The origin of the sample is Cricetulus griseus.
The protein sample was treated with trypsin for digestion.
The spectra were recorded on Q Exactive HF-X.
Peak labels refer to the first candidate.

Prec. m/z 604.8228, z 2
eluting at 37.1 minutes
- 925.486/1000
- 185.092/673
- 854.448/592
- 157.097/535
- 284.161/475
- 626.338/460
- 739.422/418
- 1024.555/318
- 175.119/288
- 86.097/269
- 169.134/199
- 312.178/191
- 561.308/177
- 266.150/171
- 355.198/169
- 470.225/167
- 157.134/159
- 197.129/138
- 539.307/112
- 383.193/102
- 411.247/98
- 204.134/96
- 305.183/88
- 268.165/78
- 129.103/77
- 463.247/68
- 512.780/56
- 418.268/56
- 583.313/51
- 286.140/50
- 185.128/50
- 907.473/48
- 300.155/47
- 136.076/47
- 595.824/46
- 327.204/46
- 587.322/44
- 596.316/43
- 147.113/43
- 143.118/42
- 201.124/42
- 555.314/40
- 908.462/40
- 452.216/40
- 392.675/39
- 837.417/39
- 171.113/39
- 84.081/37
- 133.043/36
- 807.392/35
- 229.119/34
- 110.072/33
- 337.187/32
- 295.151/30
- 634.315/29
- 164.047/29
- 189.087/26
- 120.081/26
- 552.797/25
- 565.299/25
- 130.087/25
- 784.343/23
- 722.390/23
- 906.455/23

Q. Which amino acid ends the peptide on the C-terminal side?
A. The residue is arginine (R).

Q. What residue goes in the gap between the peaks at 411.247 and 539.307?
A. Difference 128.060, in line with glutamine (Q) (residue mass 128.059).

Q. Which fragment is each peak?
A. 175.12: y1, 312.18: y2, 411.25: y3, 539.31: y4, 626.34: y5, 739.42: y6, 854.45: y7, 925.49: y8, 463.25: y8^2, 1024.56: y9, 512.78: y9^2, 561.31: y10^2, 185.09: b2, 284.16: b3, 355.20: b4, 470.23: b5, 583.31: b6, 295.15: y2-NH3, 722.39: y6-NH3, 837.42: y7-NH3, 907.47: y8-H2O, 908.46: y8-NH3, 552.80: y10-NH3^2, 266.15: b3-H2O, 337.19: b4-H2O, 452.22: b5-H2O, 565.30: b6-H2O, 157.10: a2, 327.20: a4, 555.31: a6, 595.82: precursor-H2O^2, 596.32: precursor-NH3^2, 143.12: internal VA-CO, 169.13: internal PV-CO, 171.11: internal VA, 197.13: internal PV, 201.12: internal LS, 229.12: internal N(+0.98)L, 268.17: internal PVA, 286.14: internal VAN(+0.98), 300.16: internal AN(+0.98)L, 383.19: internal PVAN(+0.98), 86.10: immonium L/I, 110.07: immonium H

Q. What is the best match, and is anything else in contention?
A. SPVAN(+0.98)LSQVHR
Reliability: 0.99

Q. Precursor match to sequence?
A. The expected m/z is 604.8227, making the error +0.1 ppm.

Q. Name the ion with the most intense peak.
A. That's y8 at m/z 925.486, in other words the last 8 residues (ANLSQVHR), charge 1+.

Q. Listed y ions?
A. y1, y2, y3, y4, y5, y6, y7, y8, y9 and y10.